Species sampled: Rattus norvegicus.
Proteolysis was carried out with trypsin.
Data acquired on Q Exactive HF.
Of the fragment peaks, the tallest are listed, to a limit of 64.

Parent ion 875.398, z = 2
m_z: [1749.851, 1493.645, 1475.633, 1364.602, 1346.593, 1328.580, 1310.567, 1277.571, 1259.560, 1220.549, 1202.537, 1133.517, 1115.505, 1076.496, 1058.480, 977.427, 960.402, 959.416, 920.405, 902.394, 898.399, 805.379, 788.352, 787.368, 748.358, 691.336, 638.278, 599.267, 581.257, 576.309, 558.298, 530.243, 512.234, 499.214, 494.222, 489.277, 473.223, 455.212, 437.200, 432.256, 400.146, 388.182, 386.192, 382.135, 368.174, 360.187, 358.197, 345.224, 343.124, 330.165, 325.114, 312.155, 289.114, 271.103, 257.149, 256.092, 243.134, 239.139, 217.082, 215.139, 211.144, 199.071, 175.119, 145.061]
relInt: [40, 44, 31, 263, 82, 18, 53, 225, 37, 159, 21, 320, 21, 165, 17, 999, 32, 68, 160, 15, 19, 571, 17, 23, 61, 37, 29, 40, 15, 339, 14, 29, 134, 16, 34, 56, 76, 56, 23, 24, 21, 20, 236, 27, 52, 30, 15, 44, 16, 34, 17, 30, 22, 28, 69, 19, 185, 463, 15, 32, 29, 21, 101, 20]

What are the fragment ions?
145.061 internal SG
175.119 y1
199.071 internal ES-H2O
215.139 internal LE-CO
217.082 internal ES
239.139 b2-H2O
243.134 internal LE
257.149 b2
289.114 internal SGSG
312.155 internal LES-H2O
330.165 internal LES
345.224 y3
358.197 a3
386.192 b3
432.256 y4
455.212 b4-H2O
473.223 b4
489.277 y5
512.234 b5-H2O
530.243 b5
558.298 y6-H2O
576.309 y6
599.267 b6-H2O
691.336 y7
748.358 y8
787.368 y9-H2O
788.352 y9-NH3
805.379 y9
902.394 y10-H2O
920.405 y10
959.416 y11-H2O
960.402 y11-NH3
977.427 y11
1058.480 y12-H2O
1076.496 y12
1115.505 y13-H2O
1133.517 y13
1202.537 y14-H2O
1220.549 y14
1259.560 y15-H2O
1277.571 y15
1346.593 y16-H2O
1364.602 y16
1475.633 y17-H2O
1493.645 y17

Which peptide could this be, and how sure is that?
(+42.01)-TLESGSGVGDGGDSGSGLR
Chance of being right: 99%

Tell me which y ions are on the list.
y1, y3, y4, y5, y6, y7, y8, y9, y10, y11, y12, y13, y14, y15, y16 and y17.

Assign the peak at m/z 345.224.
m/z 345.224 is y3: the last 3 residues (GLR), charge 1+.

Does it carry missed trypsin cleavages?
It has none.